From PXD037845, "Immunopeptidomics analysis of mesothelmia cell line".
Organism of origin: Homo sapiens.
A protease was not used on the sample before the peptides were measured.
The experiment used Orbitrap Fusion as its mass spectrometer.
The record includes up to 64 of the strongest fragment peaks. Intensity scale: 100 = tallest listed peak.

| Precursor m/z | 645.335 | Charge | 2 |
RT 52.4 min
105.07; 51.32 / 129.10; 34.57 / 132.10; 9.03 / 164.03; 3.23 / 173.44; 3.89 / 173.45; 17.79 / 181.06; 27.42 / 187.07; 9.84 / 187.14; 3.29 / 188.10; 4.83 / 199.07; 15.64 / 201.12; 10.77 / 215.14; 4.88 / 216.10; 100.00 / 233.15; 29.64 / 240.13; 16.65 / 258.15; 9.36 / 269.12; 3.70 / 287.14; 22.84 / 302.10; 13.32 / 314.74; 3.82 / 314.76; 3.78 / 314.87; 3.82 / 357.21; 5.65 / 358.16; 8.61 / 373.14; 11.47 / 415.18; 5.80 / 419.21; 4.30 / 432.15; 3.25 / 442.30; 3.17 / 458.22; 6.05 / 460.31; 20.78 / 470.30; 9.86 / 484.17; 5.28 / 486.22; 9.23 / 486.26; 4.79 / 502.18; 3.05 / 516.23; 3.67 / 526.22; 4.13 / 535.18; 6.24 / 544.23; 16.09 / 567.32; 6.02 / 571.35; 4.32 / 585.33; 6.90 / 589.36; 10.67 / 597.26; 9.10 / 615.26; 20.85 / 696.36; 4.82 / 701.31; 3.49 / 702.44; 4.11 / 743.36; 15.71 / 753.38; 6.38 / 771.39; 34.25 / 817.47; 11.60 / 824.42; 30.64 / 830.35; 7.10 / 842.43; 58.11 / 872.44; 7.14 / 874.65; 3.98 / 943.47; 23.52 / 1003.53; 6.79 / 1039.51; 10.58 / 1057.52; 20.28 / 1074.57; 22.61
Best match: SQAGEDLEKVTL
Assignment confidence: 0.99
Lower-ranked matches: none
Mods: none
Formula: C54H92N14O22
Theoretical neutral mass: 1288.6511 Da
Bonds covered: 8 of 11
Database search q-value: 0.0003
Protein: E3 ubiquitin-protein ligase Jade-2 (JADE2, Q9NQC1)
Precursor neutral mass: 1288.655 Da
Order not shown by the fragments: S1-Q2, G4-E5, K9-V10
Ions assigned:
y1 +L	132.10
y2 +T	233.15
y4 +KV	460.31
y5 +E	589.36
y6 +L	702.44
y7 +D	817.47
y9 +GE	1003.53
y10 +A	1074.57
b2 +SQ	216.10
b3 +A	287.14
b7	701.31
b8 +E	830.35
b10 +KV	1057.52
y2-H2O	215.14
y4-H2O	442.30
y5-H2O	571.35
b2-NH3	199.07
b3-H2O	269.12
b10-H2O	1039.51
a2	188.10
int. GED	302.10
int. EKV	357.21
int. EDL	358.16
int. AGED	373.14
int. GEDL	415.18
int. LEKV	470.30
int. DLEK	486.26